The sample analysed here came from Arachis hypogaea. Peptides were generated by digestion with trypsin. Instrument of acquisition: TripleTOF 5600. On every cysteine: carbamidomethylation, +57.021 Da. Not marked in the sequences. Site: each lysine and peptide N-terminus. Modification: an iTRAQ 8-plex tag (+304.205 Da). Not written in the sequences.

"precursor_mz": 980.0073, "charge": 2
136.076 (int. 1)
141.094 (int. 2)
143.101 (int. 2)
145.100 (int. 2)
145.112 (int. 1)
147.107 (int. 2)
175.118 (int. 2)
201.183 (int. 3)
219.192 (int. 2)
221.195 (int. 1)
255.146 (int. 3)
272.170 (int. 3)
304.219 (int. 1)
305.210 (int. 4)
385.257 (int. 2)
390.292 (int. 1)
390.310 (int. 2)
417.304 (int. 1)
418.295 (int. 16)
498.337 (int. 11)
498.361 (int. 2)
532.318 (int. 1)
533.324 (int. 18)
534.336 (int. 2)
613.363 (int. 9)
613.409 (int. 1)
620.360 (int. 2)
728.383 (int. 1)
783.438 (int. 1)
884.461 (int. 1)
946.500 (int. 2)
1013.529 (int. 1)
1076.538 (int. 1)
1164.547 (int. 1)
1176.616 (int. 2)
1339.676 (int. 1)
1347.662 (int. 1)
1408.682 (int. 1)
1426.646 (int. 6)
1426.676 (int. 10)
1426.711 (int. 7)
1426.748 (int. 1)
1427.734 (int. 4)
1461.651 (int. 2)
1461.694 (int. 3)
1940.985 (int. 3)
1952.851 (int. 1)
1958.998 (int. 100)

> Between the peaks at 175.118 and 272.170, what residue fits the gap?
The residue matching the gap of 97.052 is proline (P), residue mass 97.053.

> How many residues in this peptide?
Residue count: 14.

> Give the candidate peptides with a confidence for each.
#1 IN[Deamidated]SYTEFADN[Deamidated]ILPR [0.99]

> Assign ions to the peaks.
1959.00 is p | 533.32 is b2 | 418.30 is b1 | 498.34 is y4 | 1426.68 is y12 | 613.36 is y5 | 305.21 is whole tag | 272.17 is y2 | 255.15 is y2-17 | 1461.65 is b10 | 620.36 is b3 | 946.50 is y8 | 385.26 is y3 | 175.12 is y1 | 1339.68 is y11 | 728.38 is y6 | 1013.53 is b6 | 136.08 is imm. Y | 1408.68 is y12-18 | 884.46 is b5

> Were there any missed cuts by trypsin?
No missed cleavages.

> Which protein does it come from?
1,4-alpha-glucan-branching enzyme 1, chloroplastic/amyloplastic (Ahy_A08g037742, A0A445BRM6), residues 271 to 284.

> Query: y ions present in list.
y1, y2, y3, y4, y5, y6, y8, y11 and y12.